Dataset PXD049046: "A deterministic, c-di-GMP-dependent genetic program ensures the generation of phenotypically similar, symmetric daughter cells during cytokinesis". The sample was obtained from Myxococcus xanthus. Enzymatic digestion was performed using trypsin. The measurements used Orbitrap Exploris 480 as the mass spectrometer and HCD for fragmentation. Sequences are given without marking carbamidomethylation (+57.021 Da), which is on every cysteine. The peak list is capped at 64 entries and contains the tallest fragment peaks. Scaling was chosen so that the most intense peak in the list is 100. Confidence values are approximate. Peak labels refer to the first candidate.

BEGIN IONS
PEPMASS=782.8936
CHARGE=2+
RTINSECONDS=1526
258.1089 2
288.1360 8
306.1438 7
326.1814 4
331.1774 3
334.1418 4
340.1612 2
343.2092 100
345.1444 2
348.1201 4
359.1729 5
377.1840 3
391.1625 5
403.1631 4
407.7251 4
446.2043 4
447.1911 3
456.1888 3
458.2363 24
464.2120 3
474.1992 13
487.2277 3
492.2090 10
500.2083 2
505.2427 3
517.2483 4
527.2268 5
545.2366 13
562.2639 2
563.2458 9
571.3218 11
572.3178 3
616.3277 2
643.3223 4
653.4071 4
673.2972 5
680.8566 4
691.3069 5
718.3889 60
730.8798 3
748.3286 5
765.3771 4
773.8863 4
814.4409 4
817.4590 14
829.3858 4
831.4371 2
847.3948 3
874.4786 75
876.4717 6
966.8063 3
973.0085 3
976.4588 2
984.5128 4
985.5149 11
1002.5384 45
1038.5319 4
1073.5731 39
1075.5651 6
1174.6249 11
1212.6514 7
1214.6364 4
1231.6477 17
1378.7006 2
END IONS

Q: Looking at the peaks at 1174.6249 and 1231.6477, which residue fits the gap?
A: The match is glycine (G): gap 57.0228, residue mass 57.0215.

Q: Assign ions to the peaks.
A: 343.2092 [y3] | 458.2363 [y4] | 571.3218 [y5] | 718.3889 [y6] | 817.4590 [y7] | 874.4786 [y8] | 1002.5384 [y9] | 1073.5731 [y10] | 1174.6249 [y11] | 1231.6477 [y12] | 616.3277 [y12++] | 1378.7006 [y13] | 334.1418 [b3] | 391.1625 [b4] | 492.2090 [b5] | 563.2458 [b6] | 691.3069 [b7] | 748.3286 [b8] | 847.3948 [b9] | 326.1814 [y3-NH3] | 985.5149 [y9-NH3] | 680.8566 [y13-H2O++] | 474.1992 [b5-H2O] | 545.2366 [b6-H2O] | 673.2972 [b7-H2O] | 829.3858 [b9-H2O] | 976.4588 [b10-H2O] | 306.1438 [a3] | 464.2120 [a5] | 773.8863 [p-H2O++] | 377.1840 [FGTA internal]

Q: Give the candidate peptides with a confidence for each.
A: ADFGTAQGVFIDPAR
Assignment confidence: 0.99
Runners-up: none in contention

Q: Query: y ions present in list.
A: y3, y4, y5, y6, y7, y8, y9, y10, y11, y12 and y13.

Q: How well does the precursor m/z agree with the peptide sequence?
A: The calculated m/z equals 782.8914; accordingly, the error equals +2.9 ppm.

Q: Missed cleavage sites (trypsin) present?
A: There are none.